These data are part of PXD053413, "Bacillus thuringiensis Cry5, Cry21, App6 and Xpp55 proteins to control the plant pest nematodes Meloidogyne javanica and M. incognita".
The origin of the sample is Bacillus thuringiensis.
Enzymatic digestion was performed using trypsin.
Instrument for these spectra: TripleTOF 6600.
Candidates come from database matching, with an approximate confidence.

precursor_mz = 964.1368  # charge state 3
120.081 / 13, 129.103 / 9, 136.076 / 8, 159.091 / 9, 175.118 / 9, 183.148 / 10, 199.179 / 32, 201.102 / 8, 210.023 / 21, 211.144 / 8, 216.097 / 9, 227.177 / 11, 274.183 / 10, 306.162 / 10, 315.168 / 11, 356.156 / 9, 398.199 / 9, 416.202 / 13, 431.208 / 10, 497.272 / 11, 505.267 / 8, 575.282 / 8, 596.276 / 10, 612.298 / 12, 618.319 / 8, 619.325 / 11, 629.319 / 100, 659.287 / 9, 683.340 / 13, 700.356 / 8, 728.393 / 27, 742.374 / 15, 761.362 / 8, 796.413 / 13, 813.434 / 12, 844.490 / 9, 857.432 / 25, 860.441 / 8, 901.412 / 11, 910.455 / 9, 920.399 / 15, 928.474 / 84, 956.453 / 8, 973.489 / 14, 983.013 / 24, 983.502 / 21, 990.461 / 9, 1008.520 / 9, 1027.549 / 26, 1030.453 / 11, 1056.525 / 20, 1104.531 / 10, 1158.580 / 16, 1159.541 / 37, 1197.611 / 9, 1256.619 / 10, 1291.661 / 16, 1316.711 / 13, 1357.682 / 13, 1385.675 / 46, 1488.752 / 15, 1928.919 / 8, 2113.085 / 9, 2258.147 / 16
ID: TNVTVNAIC[Carbamidomethyl]PGFIDTEMVAEVPEEVR, 0.99
Monoisotopic mass: 2889.3888 Da
Precursor mass error: -0.1 ppm
Bonds covered: 13 of 25
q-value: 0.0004
Observed mass: 2889.389 Da
Order not shown by the fragments: T1-N2, T4-N6, P10-E16, V21-E24
Ions assigned:
120.081 / 13 [F immonium], 129.103 / 9 [?], 136.076 / 8 [?], 159.091 / 9 [?], 175.118 / 9 [y1], 183.148 / 10 [?], 199.179 / 32 [?], 201.102 / 8 [?], 210.023 / 21 [?], 211.144 / 8 [?], 216.097 / 9 [b2], 227.177 / 11 [?], 274.183 / 10 [y2], 306.162 / 10 [y5-H2O 2+], 315.168 / 11 [b3], 356.156 / 9 [?], 398.199 / 9 [b4-H2O], 416.202 / 13 [?], 431.208 / 10 [?], 497.272 / 11 [b5-H2O], 505.267 / 8 [y9-H2O 2+], 575.282 / 8 [?], 596.276 / 10 [?], 612.298 / 12 [b6-NH3], 618.319 / 8 [?], 619.325 / 11 [?], 629.319 / 100 [b6], 659.287 / 9 [?], 683.340 / 13 [b7-NH3], 700.356 / 8 [b7], 728.393 / 27 [y6], 742.374 / 15 [?], 761.362 / 8 [?], 796.413 / 13 [b8-NH3], 813.434 / 12 [b8], 844.490 / 9 [?], 857.432 / 25 [y7], 860.441 / 8 [?], 901.412 / 11 [?], 910.455 / 9 [y8-H2O], 920.399 / 15 [?], 928.474 / 84 [y8], 956.453 / 8 [b9-NH3], 973.489 / 14 [b9], 983.013 / 24 [?], 983.502 / 21 [?], 990.461 / 9 [?], 1008.520 / 9 [?], 1027.549 / 26 [y9], 1030.453 / 11 [?], 1056.525 / 20 [?], 1104.531 / 10 [?], 1158.580 / 16 [y10], 1159.541 / 37 [?], 1197.611 / 9 [?], 1256.619 / 10 [b12-H2O], 1291.661 / 16 [?], 1316.711 / 13 [?], 1357.682 / 13 [?], 1385.675 / 46 [?], 1488.752 / 15 [?], 1928.919 / 8 [?], 2113.085 / 9 [?], 2258.147 / 16 [?]